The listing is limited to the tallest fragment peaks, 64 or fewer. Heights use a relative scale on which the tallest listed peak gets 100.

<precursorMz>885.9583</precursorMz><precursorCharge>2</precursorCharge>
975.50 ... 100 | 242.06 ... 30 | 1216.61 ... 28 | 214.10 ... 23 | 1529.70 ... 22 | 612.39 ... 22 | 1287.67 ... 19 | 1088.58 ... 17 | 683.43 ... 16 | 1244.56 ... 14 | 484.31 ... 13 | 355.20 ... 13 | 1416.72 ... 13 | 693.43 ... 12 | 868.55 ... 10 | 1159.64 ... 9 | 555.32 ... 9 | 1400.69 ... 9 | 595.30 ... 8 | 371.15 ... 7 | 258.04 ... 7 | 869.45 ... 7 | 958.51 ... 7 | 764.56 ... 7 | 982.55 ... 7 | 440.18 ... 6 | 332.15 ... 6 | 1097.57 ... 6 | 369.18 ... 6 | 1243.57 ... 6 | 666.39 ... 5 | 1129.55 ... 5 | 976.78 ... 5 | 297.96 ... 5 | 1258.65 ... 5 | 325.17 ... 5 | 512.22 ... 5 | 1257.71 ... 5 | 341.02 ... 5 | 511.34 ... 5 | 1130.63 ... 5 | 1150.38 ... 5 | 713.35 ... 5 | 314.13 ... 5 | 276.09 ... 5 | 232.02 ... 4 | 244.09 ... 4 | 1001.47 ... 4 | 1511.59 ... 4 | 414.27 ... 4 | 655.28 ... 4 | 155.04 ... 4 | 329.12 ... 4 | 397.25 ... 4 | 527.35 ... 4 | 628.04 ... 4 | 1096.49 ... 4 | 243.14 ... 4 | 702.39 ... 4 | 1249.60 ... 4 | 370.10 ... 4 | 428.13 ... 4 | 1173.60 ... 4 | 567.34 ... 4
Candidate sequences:
* [Carbamidomethyl]-ALLEAGALPNAPNSYGR: likely
Observed mass: 1769.902 Da
Ion assignments:
975.50 ... 100 "y9" | 242.06 ... 30 "b2" | 1216.61 ... 28 "y12" | 214.10 ... 23 "a2 or y2-H2O" | 1529.70 ... 22 "y15" | 612.39 ... 22 "b6" | 1287.67 ... 19 "y13" | 1088.58 ... 17 "y10" | 683.43 ... 16 "b7" | 1244.56 ... 14 "?" | 484.31 ... 13 "b4" | 355.20 ... 13 "b3" | 1416.72 ... 13 "y14" | 693.43 ... 12 "y6" | 868.55 ... 10 "?" | 1159.64 ... 9 "y11" | 555.32 ... 9 "b5" | 1400.69 ... 9 "?" | 595.30 ... 8 "b6-NH3" | 371.15 ... 7 "?" | 258.04 ... 7 "?" | 869.45 ... 7 "?" | 958.51 ... 7 "y9-NH3" | 764.56 ... 7 "?" | 982.55 ... 7 "?" | 440.18 ... 6 "?" | 332.15 ... 6 "?" | 1097.57 ... 6 "?" | 369.18 ... 6 "?" | 1243.57 ... 6 "?" | 666.39 ... 5 "b7-NH3" | 1129.55 ... 5 "?" | 976.78 ... 5 "?" | 297.96 ... 5 "?" | 1258.65 ... 5 "?" | 325.17 ... 5 "?" | 512.22 ... 5 "?" | 1257.71 ... 5 "?" | 341.02 ... 5 "?" | 511.34 ... 5 "?" | 1130.63 ... 5 "?" | 1150.38 ... 5 "?" | 713.35 ... 5 "?" | 314.13 ... 5 "?" | 276.09 ... 5 "?" | 232.02 ... 4 "?" | 244.09 ... 4 "?" | 1001.47 ... 4 "?" | 1511.59 ... 4 "?" | 414.27 ... 4 "?" | 655.28 ... 4 "?" | 155.04 ... 4 "?" | 329.12 ... 4 "?" | 397.25 ... 4 "?" | 527.35 ... 4 "a5" | 628.04 ... 4 "?" | 1096.49 ... 4 "?" | 243.14 ... 4 "?" | 702.39 ... 4 "?" | 1249.60 ... 4 "?" | 370.10 ... 4 "?" | 428.13 ... 4 "?" | 1173.60 ... 4 "?" | 567.34 ... 4 "?"

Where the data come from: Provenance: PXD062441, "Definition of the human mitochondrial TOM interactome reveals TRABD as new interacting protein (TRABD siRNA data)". Sample organism: Homo sapiens. Conditions of this sample: strain: HEK293 Flp-In T-REx; material: whole cell lysate; medium: SILAC DMEM high glucose with 10% dialyzed FBS; time: 72 h after siRNA transfection; silac mix: TRABD siRNA versus non-targeting siRNA. Enzyme used for proteolysis: trypsin. Fragment spectra were generated by HCD and measured on Orbitrap Ascend. Expect fragment mass errors of up to 0.5 m/z.